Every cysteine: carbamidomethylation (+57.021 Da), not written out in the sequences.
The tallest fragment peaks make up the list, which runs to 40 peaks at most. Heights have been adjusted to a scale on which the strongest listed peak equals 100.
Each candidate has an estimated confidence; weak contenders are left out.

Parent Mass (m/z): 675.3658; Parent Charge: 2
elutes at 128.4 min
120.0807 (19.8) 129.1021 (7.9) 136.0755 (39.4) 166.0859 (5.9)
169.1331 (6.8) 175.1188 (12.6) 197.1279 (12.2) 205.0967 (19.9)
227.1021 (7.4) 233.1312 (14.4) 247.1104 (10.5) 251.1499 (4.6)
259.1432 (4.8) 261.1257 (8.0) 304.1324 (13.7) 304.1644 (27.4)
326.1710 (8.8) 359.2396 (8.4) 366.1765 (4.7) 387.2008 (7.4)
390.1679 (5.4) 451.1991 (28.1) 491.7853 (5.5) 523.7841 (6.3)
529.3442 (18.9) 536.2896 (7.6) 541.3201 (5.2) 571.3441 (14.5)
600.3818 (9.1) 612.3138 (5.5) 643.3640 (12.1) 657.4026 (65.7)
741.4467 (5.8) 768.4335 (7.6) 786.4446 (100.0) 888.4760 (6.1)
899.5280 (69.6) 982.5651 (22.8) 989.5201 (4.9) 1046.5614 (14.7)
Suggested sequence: FGVM(ox)IEGAGLALR
Chance of being right: 99%
Modified residues: oxidation on M4 | Calculated mass: 1348.7173 Da | Matched intensity: 77% | Source protein: Alkyl hydroperoxide reductase C (NAMH_0546, B9L8K4) | Protein positions: 141-153 | Observed mass: 1348.717 Da
Labelled peaks: 786.4446: y8, 899.5280: y9, 657.4026: y7, 451.1991: b4, 304.1644: b3, 982.5651: y10-CH4SO, 205.0967: b2, 120.0807: imm. F, 529.3442: y5, 1046.5614: y10, 233.1312: internal M(ox)I-CO, 304.1324: internal GVM(ox), 175.1188: y1, 643.3640: precursor-CH4SO++, 247.1104: internal VM(ox), 600.3818: y6, 359.2396: y3, 261.1257: internal M(ox)I, 768.4335: y8-H2O, 387.2008: b4-CH4SO, 523.7841: y10++, 491.7853: y10-CH4SO++, 390.1679: internal M(ox)IE

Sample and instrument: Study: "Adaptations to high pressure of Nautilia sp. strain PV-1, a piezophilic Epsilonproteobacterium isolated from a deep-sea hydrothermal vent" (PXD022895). The sample under study is from Nautilia sp. PV-1. Protein digestion was performed with trypsin. Recorded on Q Exactive HF.